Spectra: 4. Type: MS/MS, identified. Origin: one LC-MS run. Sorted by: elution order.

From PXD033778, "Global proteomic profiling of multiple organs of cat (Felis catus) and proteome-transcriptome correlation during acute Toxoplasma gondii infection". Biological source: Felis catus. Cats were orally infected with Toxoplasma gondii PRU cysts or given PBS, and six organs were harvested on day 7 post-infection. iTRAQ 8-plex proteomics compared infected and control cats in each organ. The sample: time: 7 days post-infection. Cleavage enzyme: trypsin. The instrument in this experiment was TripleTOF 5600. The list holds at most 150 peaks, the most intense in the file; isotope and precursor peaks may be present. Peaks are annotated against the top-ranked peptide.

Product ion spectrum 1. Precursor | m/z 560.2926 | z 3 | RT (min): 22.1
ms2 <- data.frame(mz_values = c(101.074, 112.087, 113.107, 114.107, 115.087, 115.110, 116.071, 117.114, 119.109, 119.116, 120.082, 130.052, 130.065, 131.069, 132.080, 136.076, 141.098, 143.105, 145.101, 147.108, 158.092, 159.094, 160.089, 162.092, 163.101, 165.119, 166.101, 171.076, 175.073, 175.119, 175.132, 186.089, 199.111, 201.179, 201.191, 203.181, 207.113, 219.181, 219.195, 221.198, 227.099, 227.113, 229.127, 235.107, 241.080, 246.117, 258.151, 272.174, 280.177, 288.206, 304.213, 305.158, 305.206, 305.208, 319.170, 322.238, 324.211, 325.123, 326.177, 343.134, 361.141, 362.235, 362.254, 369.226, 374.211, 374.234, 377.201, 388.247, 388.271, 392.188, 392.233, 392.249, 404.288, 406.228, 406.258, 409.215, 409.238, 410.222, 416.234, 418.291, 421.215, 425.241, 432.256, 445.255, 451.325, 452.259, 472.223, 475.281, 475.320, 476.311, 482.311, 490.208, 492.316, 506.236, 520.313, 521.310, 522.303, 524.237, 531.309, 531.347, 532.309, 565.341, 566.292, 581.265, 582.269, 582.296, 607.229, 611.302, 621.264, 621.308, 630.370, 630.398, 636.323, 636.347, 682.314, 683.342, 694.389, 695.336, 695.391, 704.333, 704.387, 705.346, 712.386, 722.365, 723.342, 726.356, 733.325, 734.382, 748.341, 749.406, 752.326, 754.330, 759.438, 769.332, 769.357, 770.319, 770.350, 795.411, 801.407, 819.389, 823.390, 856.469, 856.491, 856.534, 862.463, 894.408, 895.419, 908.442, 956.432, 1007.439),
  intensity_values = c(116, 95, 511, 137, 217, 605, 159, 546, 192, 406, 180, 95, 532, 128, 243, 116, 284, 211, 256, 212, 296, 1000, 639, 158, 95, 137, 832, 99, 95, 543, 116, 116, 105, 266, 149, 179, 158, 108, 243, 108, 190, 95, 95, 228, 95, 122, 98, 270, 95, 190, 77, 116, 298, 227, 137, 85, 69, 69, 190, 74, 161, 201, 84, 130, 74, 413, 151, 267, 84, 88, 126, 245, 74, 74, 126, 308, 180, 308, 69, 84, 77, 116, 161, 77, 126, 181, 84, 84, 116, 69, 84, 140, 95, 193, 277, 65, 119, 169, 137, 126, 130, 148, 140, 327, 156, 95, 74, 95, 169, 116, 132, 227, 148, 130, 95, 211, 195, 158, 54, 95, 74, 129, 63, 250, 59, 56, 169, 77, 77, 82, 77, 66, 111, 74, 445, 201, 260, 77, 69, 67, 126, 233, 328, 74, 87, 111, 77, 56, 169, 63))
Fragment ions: 175.119 y1 +R, 319.170 y3 +GS, 160.089 y3²⁺, 432.256 y4 +L, 630.398 y6 +VV, 759.438 y7 +E, 856.491 y8 +P, 406.258 b1 +[iTRAQ8plex]-T, 566.292 b2 +C[Carbamidomethyl], 695.336 b3 +E, 823.390 b4 +Q, 158.092 y1-NH3, 112.087 R-NH3 immonium, 113.107 tag reporter, 114.107 tag reporter, 115.110 tag reporter, 117.114 tag reporter, 119.109 tag reporter, 119.116 tag reporter
Ranked matches: {"[iTRAQ8plex]-TC[Carbamidomethyl]EQPEVVLGSR": "near certain"}

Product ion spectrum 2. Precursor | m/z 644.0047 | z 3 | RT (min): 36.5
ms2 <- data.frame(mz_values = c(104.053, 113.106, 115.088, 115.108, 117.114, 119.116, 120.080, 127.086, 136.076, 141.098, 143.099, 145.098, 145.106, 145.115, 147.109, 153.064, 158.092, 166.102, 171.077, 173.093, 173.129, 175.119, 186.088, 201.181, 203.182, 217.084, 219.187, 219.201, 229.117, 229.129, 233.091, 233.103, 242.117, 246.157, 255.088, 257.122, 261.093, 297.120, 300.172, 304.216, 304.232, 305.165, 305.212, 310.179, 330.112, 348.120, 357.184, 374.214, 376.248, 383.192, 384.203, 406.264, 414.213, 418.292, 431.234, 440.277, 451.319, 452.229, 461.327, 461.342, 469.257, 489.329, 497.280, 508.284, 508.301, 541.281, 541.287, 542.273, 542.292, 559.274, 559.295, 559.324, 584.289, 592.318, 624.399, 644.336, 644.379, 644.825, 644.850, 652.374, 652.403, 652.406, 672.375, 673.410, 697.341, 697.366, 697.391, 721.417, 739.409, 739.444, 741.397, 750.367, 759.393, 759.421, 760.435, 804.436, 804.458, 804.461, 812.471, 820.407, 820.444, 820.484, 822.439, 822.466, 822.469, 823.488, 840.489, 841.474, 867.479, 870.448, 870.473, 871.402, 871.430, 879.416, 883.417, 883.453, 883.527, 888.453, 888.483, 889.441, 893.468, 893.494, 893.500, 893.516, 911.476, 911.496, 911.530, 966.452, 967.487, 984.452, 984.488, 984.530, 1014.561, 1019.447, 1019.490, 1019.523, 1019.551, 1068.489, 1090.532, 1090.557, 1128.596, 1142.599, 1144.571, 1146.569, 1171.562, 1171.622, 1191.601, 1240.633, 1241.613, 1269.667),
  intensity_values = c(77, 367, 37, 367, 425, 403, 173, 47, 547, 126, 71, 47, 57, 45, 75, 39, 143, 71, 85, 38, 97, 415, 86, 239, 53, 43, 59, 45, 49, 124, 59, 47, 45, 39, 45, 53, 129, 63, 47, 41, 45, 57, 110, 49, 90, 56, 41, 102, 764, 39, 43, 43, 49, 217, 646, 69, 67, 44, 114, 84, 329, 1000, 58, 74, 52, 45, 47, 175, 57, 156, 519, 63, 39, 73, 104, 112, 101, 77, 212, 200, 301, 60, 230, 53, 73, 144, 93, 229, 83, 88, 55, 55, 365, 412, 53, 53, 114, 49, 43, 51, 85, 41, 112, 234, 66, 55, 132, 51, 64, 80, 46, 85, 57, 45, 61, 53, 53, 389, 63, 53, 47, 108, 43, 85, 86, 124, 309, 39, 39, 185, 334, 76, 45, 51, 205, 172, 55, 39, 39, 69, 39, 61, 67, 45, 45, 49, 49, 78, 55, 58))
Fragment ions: 175.119 y1 +R, 246.157 y2 +A, 374.214 y4 +GA, 431.234 y5 +G, 559.295 y6 +Q, 672.375 y7 +I, 759.421 y8 +S, 888.453 y9 +E, 1019.490 y10 +M, 1090.532 y11 +A, 1191.601 y12 +T, 376.248 b1 +[iTRAQ8plex]-A, 489.329 b2 +L, 652.403 b3 +Y, 739.444 b4 +S, 840.489 b5 +T, 911.530 b6 +A, 158.092 y1-NH3, 229.129 y2-NH3, 300.172 y3-NH3, 357.184 y4-NH3, 414.213 y5-NH3, 542.273 y6-NH3, 741.397 y8-H2O, 870.448 y9-H2O, 871.430 y9-NH3, 721.417 b4-H2O, 822.466 b5-H2O, 893.494 b6-H2O, 1240.633 b9-H2O, 461.342 a2, 624.399 a3, 145.098 internal TA-CO, 173.093 internal TA, 186.088 internal QG, 217.084 internal ES, 257.122 internal GGAA, 261.093 internal ME, 330.112 internal MES-H2O, 348.120 internal MES, 104.053 M immonium, 136.076 Y immonium, 305.212 tag ion, 113.106 tag reporter, 115.108 tag reporter, 117.114 tag reporter, 119.116 tag reporter
Ranked matches: {"[iTRAQ8plex]-ALYSTAMESIQGGAAR": "near certain"}

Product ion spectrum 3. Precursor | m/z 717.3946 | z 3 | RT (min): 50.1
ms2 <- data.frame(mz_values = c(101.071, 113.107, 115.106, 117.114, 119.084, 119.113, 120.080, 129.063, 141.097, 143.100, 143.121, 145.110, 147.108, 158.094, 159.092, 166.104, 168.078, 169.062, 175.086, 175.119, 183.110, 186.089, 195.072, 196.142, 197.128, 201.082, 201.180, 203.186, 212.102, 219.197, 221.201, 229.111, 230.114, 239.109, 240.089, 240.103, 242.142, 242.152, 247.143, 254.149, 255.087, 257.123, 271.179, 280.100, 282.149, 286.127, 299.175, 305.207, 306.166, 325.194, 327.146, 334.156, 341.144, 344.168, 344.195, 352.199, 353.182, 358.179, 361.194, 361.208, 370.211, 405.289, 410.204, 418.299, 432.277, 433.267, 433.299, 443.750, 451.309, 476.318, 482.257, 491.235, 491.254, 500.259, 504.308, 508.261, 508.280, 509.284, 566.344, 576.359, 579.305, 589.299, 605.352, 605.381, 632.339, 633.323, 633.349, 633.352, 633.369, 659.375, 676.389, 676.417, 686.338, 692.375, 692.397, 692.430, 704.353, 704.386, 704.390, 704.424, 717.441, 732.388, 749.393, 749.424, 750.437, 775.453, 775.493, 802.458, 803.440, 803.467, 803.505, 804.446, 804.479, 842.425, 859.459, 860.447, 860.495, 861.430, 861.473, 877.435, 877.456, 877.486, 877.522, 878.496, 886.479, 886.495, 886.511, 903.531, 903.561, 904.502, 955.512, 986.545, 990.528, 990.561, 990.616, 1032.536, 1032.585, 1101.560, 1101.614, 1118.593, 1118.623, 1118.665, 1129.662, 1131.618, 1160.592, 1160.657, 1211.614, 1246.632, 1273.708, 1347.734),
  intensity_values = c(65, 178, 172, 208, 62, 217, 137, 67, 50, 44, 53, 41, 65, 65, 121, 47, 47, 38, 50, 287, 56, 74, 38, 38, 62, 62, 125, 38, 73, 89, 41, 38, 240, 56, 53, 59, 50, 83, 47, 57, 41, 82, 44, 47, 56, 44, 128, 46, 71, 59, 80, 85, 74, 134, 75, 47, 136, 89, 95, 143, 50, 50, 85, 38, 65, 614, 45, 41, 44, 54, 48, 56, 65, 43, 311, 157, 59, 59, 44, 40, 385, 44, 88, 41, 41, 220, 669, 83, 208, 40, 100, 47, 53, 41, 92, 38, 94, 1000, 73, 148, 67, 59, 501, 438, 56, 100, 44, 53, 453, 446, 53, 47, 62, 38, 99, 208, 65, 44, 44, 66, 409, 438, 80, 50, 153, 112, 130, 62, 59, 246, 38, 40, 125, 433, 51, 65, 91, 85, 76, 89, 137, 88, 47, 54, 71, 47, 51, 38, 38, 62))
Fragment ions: 175.119 y1 +R, 361.194 y2 +W, 508.261 y3 +F, 579.305 y4 +A, 692.397 y5 +L, 749.424 y6 +G, 877.456 y7 +Q, 990.561 y8 +L, 1118.623 y9 +Q, 1347.734 y11 +TQ, 859.459 y15²⁺, 433.267 b1 +[iTRAQ8plex]-Q, 504.308 b2 +A, 633.352 b3 +E, 704.390 b4 +A, 803.467 b5 +V, 904.502 b6 +T, 1032.585 b7 +Q, 1273.708 b9 +QL, 158.094 y1-NH3, 344.168 y2-NH3, 491.235 y3-NH3, 732.388 y6-NH3, 860.447 y7-NH3, 886.495 b6-H2O, 476.318 a2, 605.352 a3, 242.152 internal GLA, 299.175 internal LQG, 370.211 internal QQL, 101.071 Q immonium, 159.092 W immonium, 113.107 tag reporter, 115.106 tag reporter, 117.114 tag reporter, 119.113 tag reporter
Ranked matches: {"[iTRAQ8plex]-QAEAVTQQLQGLAFWR": "near certain"}

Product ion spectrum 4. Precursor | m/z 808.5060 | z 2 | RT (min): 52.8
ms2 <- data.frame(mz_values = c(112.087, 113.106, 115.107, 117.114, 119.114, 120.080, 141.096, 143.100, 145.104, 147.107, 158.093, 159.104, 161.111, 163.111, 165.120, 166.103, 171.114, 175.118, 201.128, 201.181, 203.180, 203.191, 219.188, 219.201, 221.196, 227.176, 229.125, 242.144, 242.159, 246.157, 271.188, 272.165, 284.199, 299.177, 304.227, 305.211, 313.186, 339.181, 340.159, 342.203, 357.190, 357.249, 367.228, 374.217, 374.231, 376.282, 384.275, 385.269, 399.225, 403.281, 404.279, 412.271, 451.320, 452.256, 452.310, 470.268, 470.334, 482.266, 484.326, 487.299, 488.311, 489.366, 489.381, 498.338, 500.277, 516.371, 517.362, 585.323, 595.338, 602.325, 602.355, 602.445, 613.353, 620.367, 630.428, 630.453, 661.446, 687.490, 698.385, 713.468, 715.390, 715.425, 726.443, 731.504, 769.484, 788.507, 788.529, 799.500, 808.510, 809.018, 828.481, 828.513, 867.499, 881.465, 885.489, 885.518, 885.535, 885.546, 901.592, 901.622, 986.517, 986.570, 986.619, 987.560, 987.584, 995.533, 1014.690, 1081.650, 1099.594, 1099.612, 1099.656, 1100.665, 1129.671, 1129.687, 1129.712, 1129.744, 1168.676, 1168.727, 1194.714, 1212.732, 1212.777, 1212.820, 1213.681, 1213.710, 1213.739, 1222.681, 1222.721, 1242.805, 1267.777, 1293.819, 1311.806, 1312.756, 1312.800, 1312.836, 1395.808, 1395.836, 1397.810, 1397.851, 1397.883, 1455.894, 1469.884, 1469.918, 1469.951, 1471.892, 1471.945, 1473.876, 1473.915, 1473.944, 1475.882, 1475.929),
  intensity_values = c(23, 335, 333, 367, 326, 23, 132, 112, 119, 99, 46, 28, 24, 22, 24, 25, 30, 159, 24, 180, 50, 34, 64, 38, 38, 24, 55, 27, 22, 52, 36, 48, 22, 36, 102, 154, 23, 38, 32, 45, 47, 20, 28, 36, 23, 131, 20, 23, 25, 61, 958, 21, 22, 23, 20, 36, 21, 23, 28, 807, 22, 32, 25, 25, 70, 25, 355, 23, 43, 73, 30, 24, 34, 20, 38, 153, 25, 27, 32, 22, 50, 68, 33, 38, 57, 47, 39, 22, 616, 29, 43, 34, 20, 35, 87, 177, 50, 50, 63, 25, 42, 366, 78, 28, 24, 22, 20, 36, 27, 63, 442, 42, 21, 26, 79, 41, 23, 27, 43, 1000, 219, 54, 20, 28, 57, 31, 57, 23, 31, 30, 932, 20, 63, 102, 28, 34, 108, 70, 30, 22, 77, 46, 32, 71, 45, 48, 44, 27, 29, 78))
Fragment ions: 175.118 y1 +R, 246.157 y2 +A, 374.217 y3 +Q, 487.299 y4 +L, 602.325 y5 +D, 828.481 y7 +LL, 885.518 y8 +G, 986.570 y9 +T, 1099.656 y10 +L, 1212.732 y11 +L, 404.279 b1 +[iTRAQ8plex]-V, 517.362 b2 +L, 630.453 b3 +L, 731.504 b4 +T, 788.529 b5 +G, 901.592 b6 +L, 1014.690 b7 +L, 1129.712 b8 +D, 1242.805 b9 +L, 158.093 y1-NH3, 357.190 y3-NH3, 470.268 y4-NH3, 698.385 y6-NH3, 867.499 y8-H2O, 1081.650 y10-H2O, 1194.714 y11-H2O, 376.282 a1, 489.366 a2, 602.445 a3, 799.500 precursor-H2O²⁺, 808.510 precursor²⁺, 171.114 internal GL, 227.176 internal LL, 284.199 internal GLL, 313.186 internal LQA, 342.203 internal LLD, 399.225 internal GLLD, 112.087 R-NH3 immonium, 305.211 tag ion, 113.106 tag reporter, 115.107 tag reporter, 117.114 tag reporter, 119.114 tag reporter, 809.018 precursor²⁺ M+1, 1100.665 y10 M+1
Ranked matches: {"[iTRAQ8plex]-VLLTGLLDLQAR": "near certain"}